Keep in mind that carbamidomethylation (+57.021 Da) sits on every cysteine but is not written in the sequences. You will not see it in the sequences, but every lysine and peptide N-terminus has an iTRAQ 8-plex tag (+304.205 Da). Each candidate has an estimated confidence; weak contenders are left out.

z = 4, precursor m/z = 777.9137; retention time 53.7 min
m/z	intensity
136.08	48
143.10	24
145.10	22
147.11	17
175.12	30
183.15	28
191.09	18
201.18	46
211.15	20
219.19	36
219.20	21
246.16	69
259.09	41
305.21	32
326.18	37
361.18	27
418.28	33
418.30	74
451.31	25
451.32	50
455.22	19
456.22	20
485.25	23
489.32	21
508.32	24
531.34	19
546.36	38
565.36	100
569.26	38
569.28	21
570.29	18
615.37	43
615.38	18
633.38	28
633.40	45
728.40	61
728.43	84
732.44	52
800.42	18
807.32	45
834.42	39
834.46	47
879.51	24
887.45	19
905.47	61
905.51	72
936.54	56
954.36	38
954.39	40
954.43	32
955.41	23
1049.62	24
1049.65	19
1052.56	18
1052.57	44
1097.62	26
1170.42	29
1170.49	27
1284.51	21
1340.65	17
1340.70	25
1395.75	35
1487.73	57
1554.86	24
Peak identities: y1 +K = 451.32, y3 +GG = 565.36, y4 +Y = 728.43, y10 = 1395.75, b1 +I = 418.30, b5 = 834.46, b6 +A = 905.47, b7 +F = 1052.56, b10 +SSN = 1340.65, b11 +F = 1487.73, y2-NH3^2 = 246.16, y7-H2O = 1052.57, internal PLDEN = 569.26, Y immonium = 136.08
Leading candidate: IASEEAFSSNFLIPLDENVYGGK
Match probability: 90%
Elemental formula: C127[13C]14H218N32[15N]2O44 | Error: -0.6 ppm | Intensity explained: 33% | Bonds covered: 10 of 22 | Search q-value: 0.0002 | Source protein: Ubiquitin-like 1-activating enzyme E1A (Ahy_B06g081048, A0A444YJV0) | Residues: 67-89 | Protein's organism: Arachis hypogaea | Residues whose order the peaks leave open: A2-E5, S8-N10, P14-V19

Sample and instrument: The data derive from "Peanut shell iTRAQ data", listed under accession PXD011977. Species of origin: Arachis hypogaea. Sample conditions: run type: fraction series; material: shell; extract: high-pH reversed-phase peptide fraction; itraq channels: mixed treatment conditions. Proteolysis was carried out with trypsin. Acquisition instrument: TripleTOF 5600.